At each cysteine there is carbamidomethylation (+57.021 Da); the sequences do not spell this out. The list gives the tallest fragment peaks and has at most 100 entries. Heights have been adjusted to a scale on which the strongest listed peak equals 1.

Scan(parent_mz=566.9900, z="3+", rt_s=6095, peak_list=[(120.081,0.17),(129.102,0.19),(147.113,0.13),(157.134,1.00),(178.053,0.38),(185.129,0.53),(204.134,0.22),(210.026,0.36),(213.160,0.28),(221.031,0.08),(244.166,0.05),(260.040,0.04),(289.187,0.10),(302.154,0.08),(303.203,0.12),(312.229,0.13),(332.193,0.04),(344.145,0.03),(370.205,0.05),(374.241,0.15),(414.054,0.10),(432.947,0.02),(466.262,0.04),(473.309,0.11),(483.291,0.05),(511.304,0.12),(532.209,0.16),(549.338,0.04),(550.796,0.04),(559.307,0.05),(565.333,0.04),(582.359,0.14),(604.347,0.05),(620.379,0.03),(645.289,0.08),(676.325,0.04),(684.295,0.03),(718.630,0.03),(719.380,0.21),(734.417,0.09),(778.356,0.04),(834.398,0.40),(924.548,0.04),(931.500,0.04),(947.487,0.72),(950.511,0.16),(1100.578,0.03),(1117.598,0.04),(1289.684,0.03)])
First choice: VIVVGNPANTNAFIAAK, confident
Molecular formula: C77H127N21O22; Monoisotopic mass: 1697.9465 Da; Precursor error: +1.0 ppm; Cleavages seen: 8 of 16; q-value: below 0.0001; Taxon: Caenorhabditis elegans; Precursor neutral mass: 1697.948 Da
Identified fragments: 120.081 imm(F), 129.102 y1-H2O, 147.113 y1, 213.160 b2, 289.187 y3, 312.229 b3, 549.338 y5, 550.796 y11-NH3 2+, 559.307 y11 2+, 565.333 b6-NH3, 582.359 b6, 620.379 y6, 734.417 y7, 931.500 y9-H2O, 1100.578 y11-NH3, 1117.598 y11
Looks chimeric with: AILDDMVAVGK, 2+, precursor 566.31. Ions: 185.129 b2, 204.134 y2, 303.203 y3, 374.241 y4, 473.309 y5, 604.347 y6, 719.380 y7, 834.398 y8, 947.487 y9

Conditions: The sample originates from Caenorhabditis elegans. Proteins were proteolysed with trypsin. The instrument used was Q Exactive.